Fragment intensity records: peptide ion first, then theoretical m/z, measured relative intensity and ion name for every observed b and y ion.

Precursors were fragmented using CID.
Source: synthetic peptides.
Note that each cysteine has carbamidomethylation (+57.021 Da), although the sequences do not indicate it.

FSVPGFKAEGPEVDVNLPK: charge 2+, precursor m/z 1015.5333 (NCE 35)
357.250 0.010 y3
471.293 0.030 y4
570.361 0.090 y5
685.388 0.040 y6
698.378 0.020 y13²⁺
763.414 0.010 b7
771.912 0.010 y14²⁺
784.456 0.040 y7
800.422 0.010 y15²⁺
834.451 0.030 b8
848.949 1.000 y16²⁺
893.954 0.040 b17²⁺
898.483 0.080 y17²⁺
913.499 0.030 y8
963.493 0.110 b9
1067.573 0.240 y10
1196.616 0.100 y11
1246.610 0.020 b12
1267.653 0.220 y12
1345.679 0.020 b13
1395.748 0.080 y13
1460.706 0.080 b14
1542.816 0.010 y14
1559.774 0.020 b15
1599.838 0.020 y15
1673.817 0.020 b16
1696.891 0.050 y16
1786.901 0.090 b17

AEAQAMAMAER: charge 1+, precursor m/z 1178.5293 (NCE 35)
506.239 0.020 y4
577.276 0.030 y5
602.260 0.020 b6
673.297 0.060 b7
708.317 0.050 y6
779.354 0.040 y7
804.338 0.020 b8
875.375 0.040 b9
907.412 0.020 y8
978.450 1.000 y9
1004.418 0.020 b10
1107.492 0.010 y10

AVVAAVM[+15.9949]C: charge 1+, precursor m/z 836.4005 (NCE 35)
270.181 0.020 b3
326.084 0.550 y2
341.218 0.110 b4
412.255 0.650 b5
425.152 0.420 y3
496.189 0.310 y4
511.324 0.920 b6
567.227 0.570 y5
658.359 1.000 b7
666.295 0.390 y6

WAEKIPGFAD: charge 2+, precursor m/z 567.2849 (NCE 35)
205.082 0.080 y2
258.124 0.170 b2
352.150 0.020 y3
374.205 0.020 y7²⁺
387.166 0.090 b3
391.713 0.030 b7²⁺
409.172 0.030 y4
465.248 0.100 b8²⁺
474.245 0.030 y9²⁺
500.766 0.760 b9²⁺
506.225 1.000 y5
515.261 0.180 b4
619.309 0.070 y6
628.345 0.740 b5
725.398 0.030 b6
747.404 0.120 y7
782.420 0.030 b7
876.446 0.350 y8
929.488 0.240 b8
947.483 0.090 y9
1000.525 0.020 b9

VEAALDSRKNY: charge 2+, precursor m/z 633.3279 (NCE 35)
229.118 0.140 b2
296.124 0.040 y2
300.155 0.170 b3
334.180 0.020 y5²⁺
371.193 0.110 b4
391.693 0.010 y6²⁺
424.219 0.030 y3
448.235 0.080 y7²⁺
484.277 0.220 b5
485.769 0.080 b9²⁺
519.272 1.000 y9²⁺
542.791 0.240 b10²⁺
580.320 0.040 y4
583.794 0.240 y10²⁺
599.304 0.060 b6
667.352 0.390 y5
782.379 0.460 y6
842.437 0.060 b8
895.463 0.310 y7
966.500 0.150 y8
970.532 0.160 b9
1037.537 0.230 y9

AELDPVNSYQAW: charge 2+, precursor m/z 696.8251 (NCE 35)
201.087 0.071 b2
205.097 0.143 y1
276.134 0.250 y2
314.171 0.107 b3
404.193 0.143 y3
429.198 0.714 b4
526.251 0.071 b5
567.256 0.322 y4
625.319 0.893 b6
654.288 0.714 y5
739.362 0.821 b7
768.331 0.643 y6
826.394 0.357 b8
964.452 1.000 y8
989.457 0.179 b9
1079.479 0.250 y9
1117.516 0.428 b10
1188.553 0.786 b11

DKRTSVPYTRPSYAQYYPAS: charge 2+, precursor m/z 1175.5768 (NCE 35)
1039.010 0.030 b17²⁺
1054.016 0.030 y18²⁺
1087.537 0.050 b18²⁺
1118.063 1.000 y19²⁺
1123.055 0.030 b19²⁺
1663.775 0.020 y14

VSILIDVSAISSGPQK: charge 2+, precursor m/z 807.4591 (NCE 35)
300.192 0.020 b3
372.224 0.060 y3
413.276 0.100 b4
429.246 0.200 y4
516.278 0.200 y5
526.360 0.120 b5
603.310 0.560 y6
641.387 0.120 b6
657.867 0.030 y13²⁺
714.409 0.050 y14²⁺
716.394 0.310 y7
740.455 0.200 b7
787.431 0.310 y8
827.487 0.060 b8
874.463 0.710 y9
898.524 0.160 b9
973.531 0.270 y10
1011.608 0.270 b10
1088.558 1.000 y11
1098.641 0.100 b11
1185.672 0.070 b12
1201.642 0.500 y12
1242.694 0.050 b13
1314.726 0.230 y13
1467.805 0.060 b15

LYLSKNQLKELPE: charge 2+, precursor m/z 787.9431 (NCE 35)
245.113 0.380 y2
277.155 0.080 b2
358.197 0.070 y3
390.239 0.040 b3
477.271 0.030 b4
487.240 0.020 y4
544.827 0.040 b9²⁺
593.327 0.080 y10²⁺
605.366 0.050 b5
609.348 0.090 b10²⁺
615.335 0.100 y5
649.869 0.220 y11²⁺
665.890 0.470 b11²⁺
714.417 0.410 b12²⁺
719.409 0.040 b6
728.419 0.070 y6
731.401 0.080 y12²⁺
847.467 0.050 b7
856.477 0.040 y7
960.551 0.150 b8
970.520 0.110 y8
1088.646 0.120 b9
1098.615 0.040 y9
1185.647 0.090 y10
1217.689 0.090 b10
1298.731 0.040 y11
1330.773 1.000 b11

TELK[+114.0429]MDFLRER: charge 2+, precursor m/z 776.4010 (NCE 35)
231.098 0.040 b2
304.162 0.050 y2
344.182 0.040 b3
360.711 0.050 y5²⁺
418.225 0.020 y6²⁺
460.263 0.030 y3
483.745 0.020 y7²⁺
490.231 0.030 b7²⁺
546.773 0.110 b8²⁺
573.347 0.030 y4
586.320 0.110 b4
604.814 0.110 y8²⁺
624.824 0.020 b9²⁺
661.356 0.800 y9²⁺
689.345 0.030 b10²⁺
717.360 0.070 b5
720.415 1.000 y5
725.877 0.050 y10²⁺
832.387 0.320 b6
835.442 0.060 y6
966.483 0.050 y7
979.455 0.020 b7
1092.539 0.020 b8
1248.641 0.040 b9
1377.683 0.180 b10

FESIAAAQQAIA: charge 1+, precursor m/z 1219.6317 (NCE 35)
530.293 0.030 y5
548.271 0.010 b5
601.330 0.030 y6
619.309 0.020 b6
672.367 0.030 y7
690.346 0.040 b7
743.405 0.030 y8
818.404 0.070 b8
856.489 0.030 y9
943.521 0.030 y10
946.463 0.170 b9
1017.500 0.490 b10
1130.584 1.000 b11

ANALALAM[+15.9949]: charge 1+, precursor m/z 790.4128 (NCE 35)
237.090 0.054 y2
350.174 0.324 y3
370.208 0.081 b4
421.212 0.432 y4
441.246 0.270 b5
534.296 0.162 y5
554.330 1.000 b6
605.333 0.135 y6
625.367 0.838 b7

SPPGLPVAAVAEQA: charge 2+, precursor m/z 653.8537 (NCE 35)
218.114 0.090 y2
339.166 0.020 b4
347.156 0.080 y3
418.193 0.350 y4
452.250 0.410 b5
517.262 0.300 y5
549.303 0.040 b6
588.299 0.150 y6
648.372 0.020 b7
719.409 0.160 b8
790.446 0.440 b9
855.457 0.350 y9
889.514 1.000 b10
960.551 0.270 b11
968.541 0.010 y10
1089.594 0.250 b12

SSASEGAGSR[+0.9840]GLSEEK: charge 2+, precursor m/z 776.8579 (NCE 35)
246.108 0.010 b3
276.155 0.140 y2
333.140 0.040 b4
405.198 0.120 y3
462.183 0.120 b5
474.704 0.020 b11²⁺
492.230 0.760 y4
519.205 0.060 b6
546.270 0.010 y11²⁺
590.242 0.210 b7
605.314 0.100 y5
610.791 0.120 y12²⁺
647.263 0.070 b8
654.307 0.320 y13²⁺
662.336 0.920 y6
689.826 0.300 y14²⁺
703.805 0.010 b15²⁺
733.342 0.050 y15²⁺
734.295 0.130 b9
819.421 0.240 y7
891.380 0.250 b10
906.453 0.230 y8
948.402 0.060 b11
963.474 1.000 y9
1034.511 0.220 y10
1061.486 0.320 b12
1091.533 0.880 y11
1148.518 0.120 b13
1220.575 0.140 y12
1277.560 0.130 b14
1307.607 0.070 y13
1378.645 0.010 y14
1406.603 0.130 b15